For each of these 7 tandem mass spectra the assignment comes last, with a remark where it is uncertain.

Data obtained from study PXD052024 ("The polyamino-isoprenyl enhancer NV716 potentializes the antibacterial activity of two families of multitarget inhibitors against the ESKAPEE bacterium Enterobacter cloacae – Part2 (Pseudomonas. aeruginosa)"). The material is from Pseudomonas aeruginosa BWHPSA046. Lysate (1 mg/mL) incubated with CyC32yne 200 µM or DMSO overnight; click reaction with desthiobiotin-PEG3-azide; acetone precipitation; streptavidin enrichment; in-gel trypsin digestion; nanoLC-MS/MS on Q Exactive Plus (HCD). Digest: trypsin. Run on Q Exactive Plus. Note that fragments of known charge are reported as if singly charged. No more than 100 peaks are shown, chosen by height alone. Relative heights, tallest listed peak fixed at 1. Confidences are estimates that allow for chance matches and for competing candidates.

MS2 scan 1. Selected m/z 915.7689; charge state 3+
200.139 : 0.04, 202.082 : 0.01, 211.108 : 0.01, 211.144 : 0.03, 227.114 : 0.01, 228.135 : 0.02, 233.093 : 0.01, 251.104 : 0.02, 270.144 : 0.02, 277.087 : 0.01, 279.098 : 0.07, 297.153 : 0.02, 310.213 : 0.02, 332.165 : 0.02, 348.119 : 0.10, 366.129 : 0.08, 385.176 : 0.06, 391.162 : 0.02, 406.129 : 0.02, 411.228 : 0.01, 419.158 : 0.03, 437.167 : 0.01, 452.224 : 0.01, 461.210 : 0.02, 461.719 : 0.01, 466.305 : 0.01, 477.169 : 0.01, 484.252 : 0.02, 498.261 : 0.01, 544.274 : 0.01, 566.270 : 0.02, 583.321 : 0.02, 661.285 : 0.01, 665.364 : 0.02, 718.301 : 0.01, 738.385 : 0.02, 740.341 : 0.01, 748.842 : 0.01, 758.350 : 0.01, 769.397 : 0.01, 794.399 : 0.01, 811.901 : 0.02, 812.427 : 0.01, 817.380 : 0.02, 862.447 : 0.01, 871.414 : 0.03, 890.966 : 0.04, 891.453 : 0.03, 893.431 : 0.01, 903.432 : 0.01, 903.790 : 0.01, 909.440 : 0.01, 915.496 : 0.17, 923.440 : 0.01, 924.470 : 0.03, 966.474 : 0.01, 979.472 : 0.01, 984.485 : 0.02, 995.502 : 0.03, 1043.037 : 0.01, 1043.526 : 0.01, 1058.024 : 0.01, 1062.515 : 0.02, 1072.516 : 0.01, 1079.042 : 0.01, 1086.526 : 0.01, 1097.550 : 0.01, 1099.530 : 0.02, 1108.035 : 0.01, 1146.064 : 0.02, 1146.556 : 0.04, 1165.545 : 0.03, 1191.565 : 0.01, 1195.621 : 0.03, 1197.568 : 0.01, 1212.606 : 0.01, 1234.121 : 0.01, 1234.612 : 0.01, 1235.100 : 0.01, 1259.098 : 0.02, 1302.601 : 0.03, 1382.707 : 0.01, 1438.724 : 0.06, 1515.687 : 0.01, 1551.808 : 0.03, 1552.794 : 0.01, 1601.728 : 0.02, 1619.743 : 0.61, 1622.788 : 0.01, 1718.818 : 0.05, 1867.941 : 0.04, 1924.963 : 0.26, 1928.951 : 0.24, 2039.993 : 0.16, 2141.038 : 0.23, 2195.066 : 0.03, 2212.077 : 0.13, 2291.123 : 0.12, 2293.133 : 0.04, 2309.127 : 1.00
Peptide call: ALM(+15.99)EEAGVPLVPGYHGEAQDLETFR
Assignment confidence: 90%
Mods: oxidation on M3; Calculated mass: 2744.3116 Da; Observed mass: 2744.285 Da
Identified fragments: 1619.743 is y14, 1928.951 is y17, 1718.818 is y15, 1302.601 is y11, 1165.545 is y10, 310.213 is internal-VPL, 332.165 is b3, 406.129 is internal-M(+15.99)EE, 817.380 is b8, 461.210 is b4, 1601.728 is y14-18, 665.364 is y5, 228.135 is internal-AGV, 661.285 is b6, 718.301 is b7, 979.472 is y8, 1043.037 is y19^2

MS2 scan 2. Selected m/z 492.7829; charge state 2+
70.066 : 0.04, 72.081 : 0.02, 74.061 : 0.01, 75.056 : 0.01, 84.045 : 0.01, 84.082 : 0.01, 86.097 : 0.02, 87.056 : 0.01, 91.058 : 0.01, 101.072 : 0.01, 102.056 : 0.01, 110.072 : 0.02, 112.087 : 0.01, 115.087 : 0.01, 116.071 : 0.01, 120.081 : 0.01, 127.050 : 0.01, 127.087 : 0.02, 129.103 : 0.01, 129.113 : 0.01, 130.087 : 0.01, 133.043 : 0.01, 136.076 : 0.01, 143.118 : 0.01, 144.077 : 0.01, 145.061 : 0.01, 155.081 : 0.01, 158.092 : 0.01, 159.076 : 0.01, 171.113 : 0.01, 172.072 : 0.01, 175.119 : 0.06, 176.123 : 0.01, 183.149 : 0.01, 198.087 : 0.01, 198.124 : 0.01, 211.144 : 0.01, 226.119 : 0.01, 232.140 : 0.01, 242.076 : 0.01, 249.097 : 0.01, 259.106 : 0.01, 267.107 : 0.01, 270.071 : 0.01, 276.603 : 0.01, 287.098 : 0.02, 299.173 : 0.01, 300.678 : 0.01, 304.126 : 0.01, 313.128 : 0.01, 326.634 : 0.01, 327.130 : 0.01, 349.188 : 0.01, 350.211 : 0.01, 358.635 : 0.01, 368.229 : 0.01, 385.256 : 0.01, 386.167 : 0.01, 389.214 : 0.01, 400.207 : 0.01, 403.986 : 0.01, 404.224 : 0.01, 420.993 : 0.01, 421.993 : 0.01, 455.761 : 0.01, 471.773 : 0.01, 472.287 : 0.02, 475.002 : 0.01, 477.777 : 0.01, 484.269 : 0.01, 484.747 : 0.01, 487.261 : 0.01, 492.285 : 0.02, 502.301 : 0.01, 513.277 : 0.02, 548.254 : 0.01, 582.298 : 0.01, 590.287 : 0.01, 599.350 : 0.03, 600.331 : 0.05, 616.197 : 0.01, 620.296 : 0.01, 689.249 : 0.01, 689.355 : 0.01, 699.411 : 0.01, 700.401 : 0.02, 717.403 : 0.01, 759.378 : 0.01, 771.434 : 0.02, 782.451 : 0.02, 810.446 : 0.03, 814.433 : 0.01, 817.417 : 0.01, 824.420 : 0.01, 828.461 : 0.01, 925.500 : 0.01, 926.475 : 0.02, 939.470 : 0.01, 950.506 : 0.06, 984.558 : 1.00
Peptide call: (+57.02)-RAVESPLR
Assignment confidence: 70%
Observed mass: 983.551 Da
Identified fragments: 984.558 is prec, 175.119 is y1, 70.066 is imm. P, 810.446 is b7, 782.451 is a7, 472.287 is y4, 513.277 is b4, 86.097 is imm. L/I, 771.434 is y7, 700.401 is y6, 72.081 is imm. V, 112.087 is imm. R-17, 158.092 is y1-17, 484.269 is prec-17^2, 582.298 is b5-18, 368.229 is y3-17, 84.045 is imm. E-18, 349.188 is b6^2, 385.256 is y3, 176.123 is y1 M+1, 102.056 is imm. E, 129.113 is imm. R

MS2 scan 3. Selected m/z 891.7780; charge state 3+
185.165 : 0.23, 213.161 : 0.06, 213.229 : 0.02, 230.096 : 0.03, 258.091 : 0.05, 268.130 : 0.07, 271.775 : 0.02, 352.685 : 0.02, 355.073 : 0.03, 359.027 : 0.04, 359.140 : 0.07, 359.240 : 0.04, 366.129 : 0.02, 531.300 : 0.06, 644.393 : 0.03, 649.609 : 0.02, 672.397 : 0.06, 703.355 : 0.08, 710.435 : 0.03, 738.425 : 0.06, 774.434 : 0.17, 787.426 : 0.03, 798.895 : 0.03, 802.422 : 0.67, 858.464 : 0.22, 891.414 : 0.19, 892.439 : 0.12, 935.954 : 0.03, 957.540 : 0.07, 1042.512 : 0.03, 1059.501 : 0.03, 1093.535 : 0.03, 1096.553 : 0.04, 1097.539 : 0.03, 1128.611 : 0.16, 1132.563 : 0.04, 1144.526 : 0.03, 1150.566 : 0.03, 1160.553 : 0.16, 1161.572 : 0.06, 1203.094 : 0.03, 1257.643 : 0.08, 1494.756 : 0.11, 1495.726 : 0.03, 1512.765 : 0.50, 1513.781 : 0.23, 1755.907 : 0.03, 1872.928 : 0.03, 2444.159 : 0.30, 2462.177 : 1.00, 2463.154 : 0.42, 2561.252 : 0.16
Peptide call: RSM(+15.99)IAAGVPC(+57.02)TPGTEGNVADLAEALR selected as M+1
Assignment confidence: 90%
Mods: oxidation on M3 and carbamidomethylation on C10; Calculated mass: 2671.3058 Da; Observed mass: 2672.312 Da (M+1 peak)
Identified fragments: 802.422 is b8, 1512.765 is y15, 1513.781 is y15 M+1, 858.464 is y8, 774.434 is a8, 1160.553 is b11, 1128.611 is y11, 1494.756 is y15-18, 703.355 is b7, 1257.643 is y12, 359.140 is internal-PC(+57.02)T, 957.540 is y9, 672.397 is y6, 738.425 is b8-64, 258.091 is internal-PC(+57.02), 1132.563 is y23-18^2, 359.240 is y3, 1096.553 is b11-64, 230.096 is internal-PC(+57.02)-28, 935.954 is y18^2, 1059.501 is b10, 798.895 is y16-17^2, 1495.726 is y15-17, 787.426 is y7

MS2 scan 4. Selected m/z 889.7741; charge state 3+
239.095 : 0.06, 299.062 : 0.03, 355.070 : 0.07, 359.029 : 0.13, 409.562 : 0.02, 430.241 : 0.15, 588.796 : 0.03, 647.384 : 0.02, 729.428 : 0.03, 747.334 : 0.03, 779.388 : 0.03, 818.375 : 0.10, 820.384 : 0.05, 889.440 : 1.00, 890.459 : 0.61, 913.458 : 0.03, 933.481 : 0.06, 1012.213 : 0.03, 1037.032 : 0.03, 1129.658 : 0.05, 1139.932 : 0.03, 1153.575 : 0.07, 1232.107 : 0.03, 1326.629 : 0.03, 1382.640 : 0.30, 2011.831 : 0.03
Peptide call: ATQM(+15.99)ALDAIQILGGN(+0.98)GYINEFPTGR
Assignment confidence: 90%
Mods: oxidation on M4 and deamidation on N15; Calculated mass: 2666.3010 Da; Observed mass: 2666.300 Da
Identified fragments: 1382.640 is y13, 430.241 is y4, 818.375 is b8, 1153.575 is y10, 933.481 is y8, 820.384 is y7, 747.334 is b7, 913.458 is b9-18

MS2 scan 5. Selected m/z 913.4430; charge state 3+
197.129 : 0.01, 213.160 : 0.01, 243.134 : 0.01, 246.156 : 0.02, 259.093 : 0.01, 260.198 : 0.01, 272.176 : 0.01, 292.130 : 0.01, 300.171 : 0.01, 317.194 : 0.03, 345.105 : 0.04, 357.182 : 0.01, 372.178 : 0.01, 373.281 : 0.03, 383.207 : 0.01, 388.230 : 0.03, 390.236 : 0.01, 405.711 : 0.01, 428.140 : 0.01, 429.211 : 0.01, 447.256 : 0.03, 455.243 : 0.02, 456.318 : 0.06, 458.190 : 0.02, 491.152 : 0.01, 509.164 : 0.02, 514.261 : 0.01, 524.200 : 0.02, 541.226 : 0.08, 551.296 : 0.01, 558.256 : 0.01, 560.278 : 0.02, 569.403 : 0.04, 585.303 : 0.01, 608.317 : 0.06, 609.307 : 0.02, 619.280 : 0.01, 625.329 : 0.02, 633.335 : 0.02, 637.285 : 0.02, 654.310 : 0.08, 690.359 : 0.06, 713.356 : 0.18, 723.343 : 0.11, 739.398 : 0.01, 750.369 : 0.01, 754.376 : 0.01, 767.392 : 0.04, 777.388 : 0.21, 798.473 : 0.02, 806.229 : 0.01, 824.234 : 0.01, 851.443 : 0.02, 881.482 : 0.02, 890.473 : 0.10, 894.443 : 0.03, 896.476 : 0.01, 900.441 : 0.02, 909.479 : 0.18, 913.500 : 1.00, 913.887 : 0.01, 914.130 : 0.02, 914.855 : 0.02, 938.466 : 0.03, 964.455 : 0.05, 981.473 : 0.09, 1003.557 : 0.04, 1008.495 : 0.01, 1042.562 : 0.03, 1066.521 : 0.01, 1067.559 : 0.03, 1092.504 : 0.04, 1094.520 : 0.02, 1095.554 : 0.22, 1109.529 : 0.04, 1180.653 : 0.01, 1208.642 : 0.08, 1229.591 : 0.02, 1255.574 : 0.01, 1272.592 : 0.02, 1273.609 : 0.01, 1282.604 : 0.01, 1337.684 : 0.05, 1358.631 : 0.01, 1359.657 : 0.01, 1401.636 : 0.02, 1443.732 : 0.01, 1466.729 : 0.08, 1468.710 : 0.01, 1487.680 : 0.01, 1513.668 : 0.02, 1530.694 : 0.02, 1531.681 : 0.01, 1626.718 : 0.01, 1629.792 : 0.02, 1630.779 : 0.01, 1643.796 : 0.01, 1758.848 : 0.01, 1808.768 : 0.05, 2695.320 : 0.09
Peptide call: LREDAQPVWLEEYQSK(+43.01)DGYAAAR
Assignment confidence: 90%
Mods: carbamylation on K16; Calculated mass: 2737.3096 Da; Protein: NADH-quinone oxidoreductase subunit F (nuoF, Q9I0J7); Observed mass: 2737.307 Da
Identified fragments: 1095.554 is b9, 713.356 is b6, 909.479 is b8, 723.343 is y7, 981.473 is y9, 1208.642 is b10, 1466.729 is b12, 608.317 is y6, 1337.684 is b11, 964.455 is y9-17, 1092.504 is y10-17, 1109.529 is y10, 388.230 is y4, 317.194 is y3, 894.443 is y8, 1067.559 is a9, 1513.668 is y13-17, 881.482 is a8, 246.156 is y2, 1401.636 is y12, 1272.592 is y11, 1094.520 is b18^2, 1530.694 is y13, 455.243 is b8^2, 1629.792 is b13, 1255.574 is y11-17, 585.303 is b5, 357.182 is b6^2, 754.376 is internal-PVWLEE, 259.093 is internal-EE, 383.207 is internal-PVW, 300.171 is y3-17, 405.711 is b7^2, 292.130 is internal-YQ, 372.178 is internal-LEE, 558.256 is internal-WLEE, 429.211 is internal-WLE, 551.296 is y5, 514.261 is b4, 197.129 is internal-PV, 1282.604 is b22^2, 243.134 is internal-LE, 1008.495 is b16^2, 1180.653 is a10

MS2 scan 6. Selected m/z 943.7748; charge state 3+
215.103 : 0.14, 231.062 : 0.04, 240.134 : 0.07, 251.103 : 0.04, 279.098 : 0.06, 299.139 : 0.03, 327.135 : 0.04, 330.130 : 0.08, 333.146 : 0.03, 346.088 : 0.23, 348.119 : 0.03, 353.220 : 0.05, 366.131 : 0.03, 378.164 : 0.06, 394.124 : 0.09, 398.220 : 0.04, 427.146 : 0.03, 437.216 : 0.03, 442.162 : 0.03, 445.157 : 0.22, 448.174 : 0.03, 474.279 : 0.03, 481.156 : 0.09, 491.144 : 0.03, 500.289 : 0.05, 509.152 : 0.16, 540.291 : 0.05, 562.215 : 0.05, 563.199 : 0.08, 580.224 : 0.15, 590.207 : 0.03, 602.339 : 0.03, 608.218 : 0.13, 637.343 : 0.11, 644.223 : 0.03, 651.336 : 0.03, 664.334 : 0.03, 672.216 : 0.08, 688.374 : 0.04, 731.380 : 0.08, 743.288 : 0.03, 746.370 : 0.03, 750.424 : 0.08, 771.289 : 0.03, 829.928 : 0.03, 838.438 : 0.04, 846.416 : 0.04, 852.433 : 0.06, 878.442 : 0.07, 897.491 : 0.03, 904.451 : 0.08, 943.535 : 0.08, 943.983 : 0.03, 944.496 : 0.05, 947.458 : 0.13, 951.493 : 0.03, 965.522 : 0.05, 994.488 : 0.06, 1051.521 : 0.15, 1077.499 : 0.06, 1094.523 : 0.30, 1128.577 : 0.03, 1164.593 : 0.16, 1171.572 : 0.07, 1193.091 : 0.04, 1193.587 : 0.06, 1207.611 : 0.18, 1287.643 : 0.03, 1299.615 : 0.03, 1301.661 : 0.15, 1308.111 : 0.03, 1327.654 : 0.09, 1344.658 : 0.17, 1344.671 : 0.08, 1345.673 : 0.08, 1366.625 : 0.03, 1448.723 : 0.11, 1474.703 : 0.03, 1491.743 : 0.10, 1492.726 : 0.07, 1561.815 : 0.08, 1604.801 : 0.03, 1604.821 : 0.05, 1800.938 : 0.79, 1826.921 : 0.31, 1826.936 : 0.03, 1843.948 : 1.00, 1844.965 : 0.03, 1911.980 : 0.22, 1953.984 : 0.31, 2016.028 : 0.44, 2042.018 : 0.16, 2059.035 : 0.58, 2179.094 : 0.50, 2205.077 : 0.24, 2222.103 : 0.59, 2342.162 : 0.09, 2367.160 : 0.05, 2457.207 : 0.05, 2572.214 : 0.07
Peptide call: VDDDYYSQPAALFHLFTDEQK(+43.01)QR
Assignment confidence: 85%
Mods: carbamylation on K21; Calculated mass: 2828.3042 Da; Protein: Catalase A (katA, O52762); Observed mass: 2828.303 Da
Identified fragments: 1843.948 is y15, 2222.103 is y18, 2059.035 is y17, 1826.921 is y15-17, 1953.984 is y16-18, 1094.523 is y8, 2205.077 is y18-17, 346.088 is internal-DDD, 445.157 is b4, 1207.611 is y9, 2042.018 is y17-17, 509.152 is internal-DDDY, 580.224 is a5, 215.103 is b2, 947.458 is y7, 608.218 is b5, 637.343 is internal-PAALFH, 1491.743 is y11, 394.124 is internal-DDY, 1327.654 is y10-17, 731.380 is y5, 1345.673 is y10 M+1, 1344.671 is y10, 330.130 is b3, 240.134 is internal-PAA, 279.098 is internal-DY, 1193.587 is y19^2 M+1, 1077.499 is y8-17, 353.220 is internal-PAAL, 2367.160 is y19-18, 500.289 is internal-PAALF, 1604.821 is y12, 251.103 is internal-YS, 846.416 is y6, 231.062 is internal-DD, 398.220 is internal-LFH, 838.438 is y13^2, 1193.091 is y19^2, 327.135 is internal-YY, 427.146 is b4-18, 602.339 is y4, 746.370 is y11^2, 474.279 is y3, 829.928 is y13-17^2, 771.289 is b6, 299.139 is internal-YY-28, 442.162 is internal-DYY, 590.207 is b5-18, 1844.965 is y15 M+1, 1308.111 is y21^2, 743.288 is a6, 1299.615 is y21-17^2, 1474.703 is y11-17

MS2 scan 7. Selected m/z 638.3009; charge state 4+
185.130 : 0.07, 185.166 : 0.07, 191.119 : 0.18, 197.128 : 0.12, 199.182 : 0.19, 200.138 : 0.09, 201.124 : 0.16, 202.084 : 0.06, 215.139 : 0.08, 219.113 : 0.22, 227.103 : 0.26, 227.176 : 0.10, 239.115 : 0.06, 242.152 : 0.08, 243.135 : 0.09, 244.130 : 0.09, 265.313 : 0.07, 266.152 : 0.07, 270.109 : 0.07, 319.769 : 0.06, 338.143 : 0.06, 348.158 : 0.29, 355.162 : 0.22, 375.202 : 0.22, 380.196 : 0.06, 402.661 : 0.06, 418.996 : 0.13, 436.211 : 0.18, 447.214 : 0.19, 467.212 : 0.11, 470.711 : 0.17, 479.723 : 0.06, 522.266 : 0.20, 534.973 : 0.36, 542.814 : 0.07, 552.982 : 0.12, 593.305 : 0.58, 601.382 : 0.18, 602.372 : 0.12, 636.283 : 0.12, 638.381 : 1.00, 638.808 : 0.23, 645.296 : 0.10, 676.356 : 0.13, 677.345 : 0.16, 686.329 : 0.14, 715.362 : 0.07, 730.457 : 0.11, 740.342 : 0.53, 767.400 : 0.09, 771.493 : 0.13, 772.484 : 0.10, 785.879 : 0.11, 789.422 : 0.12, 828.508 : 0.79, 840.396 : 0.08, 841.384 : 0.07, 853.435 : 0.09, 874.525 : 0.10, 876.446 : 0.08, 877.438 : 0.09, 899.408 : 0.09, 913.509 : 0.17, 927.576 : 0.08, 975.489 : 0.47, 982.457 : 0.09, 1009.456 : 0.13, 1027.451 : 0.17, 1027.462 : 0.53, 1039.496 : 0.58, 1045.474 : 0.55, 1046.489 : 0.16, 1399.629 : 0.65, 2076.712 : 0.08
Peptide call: AEHHPADLSSPEQ(+0.98)IAELMAFAER
Assignment confidence: 65%
Lower-ranked matches: AEHHPADLSSPEQIAELMAFAER selected as M+1 (25%)
Protein: 3-hydroxybutyrate dehydrogenase (GUL26_23965, A0A8G4D4T3); Observed mass: 2549.174 Da
Identified fragments under the best match: 593.305 is y5, 1045.474 is b10, 1027.462 is b10-18, 348.158 is internal-FAE, 375.202 is y3, 522.266 is y4, 436.211 is b8^2, 470.711 is b9-18^2, 636.283 is b12^2, 840.396 is y15^2, 479.723 is b9^2, 338.143 is b3